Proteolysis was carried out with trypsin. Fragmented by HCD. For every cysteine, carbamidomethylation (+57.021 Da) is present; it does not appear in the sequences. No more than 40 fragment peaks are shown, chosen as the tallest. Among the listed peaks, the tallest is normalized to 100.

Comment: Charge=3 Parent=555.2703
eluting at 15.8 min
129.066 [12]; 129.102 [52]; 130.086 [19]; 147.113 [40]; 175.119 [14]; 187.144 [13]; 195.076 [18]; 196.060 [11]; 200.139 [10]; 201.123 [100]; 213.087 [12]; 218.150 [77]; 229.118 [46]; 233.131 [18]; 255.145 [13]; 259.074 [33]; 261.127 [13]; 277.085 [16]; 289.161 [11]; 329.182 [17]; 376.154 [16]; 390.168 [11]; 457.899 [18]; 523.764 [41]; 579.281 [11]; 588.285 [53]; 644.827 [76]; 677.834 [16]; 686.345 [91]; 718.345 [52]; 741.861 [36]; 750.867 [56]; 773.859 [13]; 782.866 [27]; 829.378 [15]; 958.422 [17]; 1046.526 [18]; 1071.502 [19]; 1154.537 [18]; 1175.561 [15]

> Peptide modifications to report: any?
Yes, it carries oxidation on M3.

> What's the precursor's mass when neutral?
1662.789 Da. Working: subtract the proton mass 1.00728 from the m/z, then multiply by 3.

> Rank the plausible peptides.
VEM[+15.9949]LETERGQQEAK (0.99)

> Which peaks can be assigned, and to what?
- 147.11: y1
- 218.15: y2
- 1046.53: y9
- 523.76: y9²⁺
- 1175.56: y10
- 588.29: y10²⁺
- 644.83: y11²⁺
- 718.35: y12²⁺
- 782.87: y13²⁺
- 229.12: b2
- 376.15: b3
- 129.10: y1-H2O
- 130.09: y1-NH3
- 200.14: y2-H2O
- 329.18: y3-H2O
- 579.28: y10-H2O²⁺
- 686.35: y12-CH4SO²⁺
- 750.87: y13-CH4SO²⁺
- 773.86: y13-H2O²⁺
- 201.12: a2
- 233.13: int(M[+15.9949]L-CO)
- 259.07: int(EM[+15.9949]-H2O)
- 261.13: int(M[+15.9949]L)
- 277.09: int(EM[+15.9949])
- 390.17: int(EM[+15.9949]L)

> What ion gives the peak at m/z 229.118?
Ion b2 is the peak at m/z 229.118: the first 2 residues (VE), charge 1+.

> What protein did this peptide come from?
Nuclear mitotic apparatus protein 1 (NUMA1, Q14980), residues 436 to 449.

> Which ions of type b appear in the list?
b2 and b3.

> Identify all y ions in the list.
y1, y2, y9, y10, y11, y12 and y13.